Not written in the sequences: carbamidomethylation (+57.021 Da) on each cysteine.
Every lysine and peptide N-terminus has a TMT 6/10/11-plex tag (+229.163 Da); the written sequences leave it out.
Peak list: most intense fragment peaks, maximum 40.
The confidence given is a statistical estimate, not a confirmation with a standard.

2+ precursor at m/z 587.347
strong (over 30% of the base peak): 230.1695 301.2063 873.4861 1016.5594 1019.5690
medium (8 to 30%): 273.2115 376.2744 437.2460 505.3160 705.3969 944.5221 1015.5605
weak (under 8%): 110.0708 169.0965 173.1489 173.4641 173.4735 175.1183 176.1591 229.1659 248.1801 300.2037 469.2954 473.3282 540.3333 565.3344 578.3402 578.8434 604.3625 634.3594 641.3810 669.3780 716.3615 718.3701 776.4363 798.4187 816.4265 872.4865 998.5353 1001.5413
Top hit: APAAEEK
Confidence: very strong
Lower-ranked matches: n/a
Bond coverage: 6 of 6 | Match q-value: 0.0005 | Order not shown by the fragments: none
What each peak is: y1 (376.2744), y2 (505.3160), y3 (634.3594), y4 (705.3969), y5 (776.4363), y6 (873.4861), y6++ (437.2460), b1 (301.2063), b3 (469.2954), b4 (540.3333), b5 (669.3780), b6 (798.4187), a1 (273.2115), a5 (641.3810), prec-H2O++ (578.3402), internal PA (169.0965), cleaved tag (230.1695), prec-H2O++ M+1 (578.8434)

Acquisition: Species: Thermochaetoides thermophila. Sample details: strain: CGMCC 3.17990; material: mycelium; medium: CCM medium; time: 3 days growth; temperature: 30, 50 and 55 °C mixed in one TMT set; fraction: 5. Digestion of the proteins employed trypsin. Data were collected with HCD fragmentation on Q Exactive Plus.